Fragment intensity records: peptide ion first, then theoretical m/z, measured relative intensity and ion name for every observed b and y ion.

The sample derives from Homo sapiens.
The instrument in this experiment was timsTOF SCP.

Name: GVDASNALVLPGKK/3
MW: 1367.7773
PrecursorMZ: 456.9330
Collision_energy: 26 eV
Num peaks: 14
343.1612 48 b4
413.2815 3 y8++
429.2820 100 y4
430.1932 17 b5
470.3029 24 y9++
513.8190 52 y10++
542.3661 73 y5
606.8510 39 y12++
615.2733 18 b7
641.4344 58 y6
754.5186 32 y7
825.5557 11 y8
939.5986 16 y9
1026.6306 12 y10

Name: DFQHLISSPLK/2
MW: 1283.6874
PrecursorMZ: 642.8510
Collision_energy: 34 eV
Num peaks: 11
357.2496 99 y3
444.2816 66 y4
528.2202 67 b4
531.3137 100 y5
641.3042 75 b5
644.3978 26 y6
754.3882 55 b6
757.4818 47 y7
841.4203 13 b7
894.5407 64 y8
928.4523 30 b8

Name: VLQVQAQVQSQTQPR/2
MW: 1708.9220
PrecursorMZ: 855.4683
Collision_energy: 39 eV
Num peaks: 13
341.2183 100 b3
440.2867 64 b4
501.2780 60 y4
568.3453 29 b5
639.3824 43 b6
716.3686 70 y6
767.4410 51 b7
844.4272 56 y7
866.5095 74 b8
943.4955 41 y8
1071.5542 78 y9
1142.5913 55 y10
1270.6498 34 y11

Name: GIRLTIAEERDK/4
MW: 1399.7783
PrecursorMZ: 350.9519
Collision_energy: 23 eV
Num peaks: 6
374.1852 11 y6++
418.2408 100 y3
541.3456 65 b5
547.2834 85 y4
676.3260 94 y5
747.3632 89 y6

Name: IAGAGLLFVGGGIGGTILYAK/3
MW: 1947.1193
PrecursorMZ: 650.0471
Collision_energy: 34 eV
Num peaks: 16
313.1870 49 b4
370.2085 50 b5
381.2133 58 y3
468.2816 96 y9++
483.2926 65 b6
494.2973 42 y4
496.7924 75 y10++
553.8138 73 y12++
596.3766 84 b7
607.3813 57 y5
743.4451 42 b8
765.4505 100 y7
822.4720 30 y8
842.5134 7 b9
1013.5778 54 b12
1106.6205 7 y12

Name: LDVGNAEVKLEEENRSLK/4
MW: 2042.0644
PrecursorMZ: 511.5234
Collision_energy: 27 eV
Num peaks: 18
229.1183 26 b2
328.1867 82 b3
347.2289 43 y3
373.7114 76 y6++
385.2082 56 b4
438.2327 63 y7++
559.2960 42 y9++
570.2882 49 b6
617.3729 46 y5
623.3435 82 y10++
672.8777 56 y11++
737.3990 53 y12++
746.4155 35 y6
772.9175 73 y13++
829.9390 37 y14++
858.4498 100 y15++
875.4581 43 y7
1117.5847 43 y9

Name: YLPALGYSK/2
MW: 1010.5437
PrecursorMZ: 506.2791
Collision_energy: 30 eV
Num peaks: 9
277.1547 49 b2
374.2074 50 b3
397.2082 49 y3
454.2296 77 y4
558.3286 49 b5
567.3137 75 y5
638.3508 35 y6
735.4036 100 y7
848.4876 5 y8

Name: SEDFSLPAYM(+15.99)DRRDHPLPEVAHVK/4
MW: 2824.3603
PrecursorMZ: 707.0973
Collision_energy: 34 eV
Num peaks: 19
217.0819 53 b2
332.1088 100 b3
383.2401 25 y3
390.2242 57 y7++
446.7662 52 y8++
454.2773 38 y4
479.1772 37 b4
553.3456 43 y5
563.8220 37 y10++
566.2093 24 b5
621.3355 16 y11++
679.2933 16 b6
682.3882 24 y6
779.4410 29 y7
834.9501 4 y14++
892.5251 8 y8
908.4678 46 y15++
989.5778 17 y9
1126.6367 32 y10

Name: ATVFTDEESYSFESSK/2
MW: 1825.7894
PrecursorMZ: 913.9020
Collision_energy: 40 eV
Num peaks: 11
234.1448 7 y2
321.1768 81 y3
450.2195 34 y4
520.2766 84 b5
597.2878 37 y5
635.3035 50 b6
684.3199 100 y6
764.3461 63 b7
847.3832 79 y7
893.3887 77 b8
934.4152 58 y8